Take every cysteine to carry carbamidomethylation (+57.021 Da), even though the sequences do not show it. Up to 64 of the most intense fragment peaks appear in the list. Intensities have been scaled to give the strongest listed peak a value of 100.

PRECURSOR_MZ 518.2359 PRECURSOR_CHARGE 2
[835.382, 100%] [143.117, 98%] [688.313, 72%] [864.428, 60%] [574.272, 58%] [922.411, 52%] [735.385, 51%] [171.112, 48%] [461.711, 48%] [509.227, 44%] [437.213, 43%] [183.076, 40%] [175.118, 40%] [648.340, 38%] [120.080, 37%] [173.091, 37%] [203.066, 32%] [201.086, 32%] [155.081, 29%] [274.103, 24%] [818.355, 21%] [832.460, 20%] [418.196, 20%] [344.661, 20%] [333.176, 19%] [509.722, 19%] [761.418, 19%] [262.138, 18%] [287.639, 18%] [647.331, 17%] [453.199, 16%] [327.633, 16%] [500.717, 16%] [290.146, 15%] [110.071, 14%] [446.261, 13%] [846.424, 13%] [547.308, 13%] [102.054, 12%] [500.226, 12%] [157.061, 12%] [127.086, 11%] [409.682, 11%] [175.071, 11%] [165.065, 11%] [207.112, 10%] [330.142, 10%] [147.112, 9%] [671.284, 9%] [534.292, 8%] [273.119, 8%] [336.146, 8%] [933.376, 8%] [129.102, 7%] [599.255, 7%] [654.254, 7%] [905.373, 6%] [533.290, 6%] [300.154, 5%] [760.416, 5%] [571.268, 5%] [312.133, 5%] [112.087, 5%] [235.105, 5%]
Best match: [Acetyl]-ASFNHFDR
P(correct): 99%
PTMs: acetylation on the N-terminus | Calculated mass: 1034.4570 Da | Error: +0.2 ppm | Bonds covered: 7 of 7 | Observed mass: 1034.457 Da | Residues the ladder does not order: none
Peak assignments:
immonium H 110.071
immonium R-NH3 112.087
immonium F 120.080
a2 173.091
y1 175.118
b2-H2O 183.076
b2 201.086
SF-CO internal 207.112
SF internal 235.105
y2-NH3 273.119
y4 2+ 287.639
y2 290.146
b3-H2O 330.142
y5-NH3 2+ 336.146
y5 2+ 344.661
y6-NH3 2+ 409.682
y6 2+ 418.196
y3 437.213
y7-NH3 2+ 453.199
y7 2+ 461.711
p-H2O 2+ 509.227
p-NH3 2+ 509.722
y4 574.272
b5 599.255
y5-NH3 671.284
y5 688.313
y6-NH3 818.355
y6 835.382
y7 922.411

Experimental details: Organism(s): Homo sapiens. Proteolytic enzyme: trypsin. Precursors were fragmented using HCD.